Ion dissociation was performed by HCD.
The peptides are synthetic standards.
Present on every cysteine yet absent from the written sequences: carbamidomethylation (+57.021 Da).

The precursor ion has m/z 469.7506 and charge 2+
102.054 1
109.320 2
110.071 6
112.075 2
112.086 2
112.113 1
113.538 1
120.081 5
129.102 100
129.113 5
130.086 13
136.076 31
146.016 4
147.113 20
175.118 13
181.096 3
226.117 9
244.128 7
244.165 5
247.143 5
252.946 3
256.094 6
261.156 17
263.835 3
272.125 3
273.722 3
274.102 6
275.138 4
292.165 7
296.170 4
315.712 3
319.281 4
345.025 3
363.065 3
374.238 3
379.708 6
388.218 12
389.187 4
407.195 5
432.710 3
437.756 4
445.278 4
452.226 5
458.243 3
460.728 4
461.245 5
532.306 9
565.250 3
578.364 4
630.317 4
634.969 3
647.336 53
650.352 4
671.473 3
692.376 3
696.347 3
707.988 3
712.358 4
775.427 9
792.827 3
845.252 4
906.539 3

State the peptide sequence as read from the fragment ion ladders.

The precursor's neutral mass is 937.487 Da, given m/z 469.7506 and charge 2+.

y ions, from the C-terminus, starting at water plus a proton (19.018):
y1 147.113: +128.095 = K
y2 261.156: +114.043 = N
y3 374.238: +113.082 = L/I
y4 445.278: +71.040 = A
y5 532.306: +87.028 = S
y6 647.336: +115.030 = D
y7 775.427: +128.091 = K
From the final y ion to the whole peptide (MH+): 163.07 = Y

b ions read from the N-terminal end; the starting point is a proton (1.007):
b2 292.165: +291.158 = perhaps K + Y (order unknown)
b3 407.195: +115.030 = D

The matched peptide is YKDSALNK, calculated mass 937.487 Da. Note that the steps do not separate L from I.

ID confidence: 0.99
Peak assignments: 147.113 [y1] | 261.156 [y2] | 374.238 [y3] | 445.278 [y4] | 532.306 [y5] | 647.336 [y6] | 775.427 [y7] | 388.218 [y7++] | 292.165 [b2] | 407.195 [b3] | 129.102 [y1-H2O] | 130.086 [y1-NH3] | 244.128 [y2-NH3] | 630.317 [y6-NH3] | 379.708 [y7-NH3++] | 275.138 [b2-NH3] | 389.187 [b3-H2O] | 461.245 [p-NH3++] | 256.094 [DSA-H2O internal] | 274.102 [DSA internal] | 136.076 [immonium Y]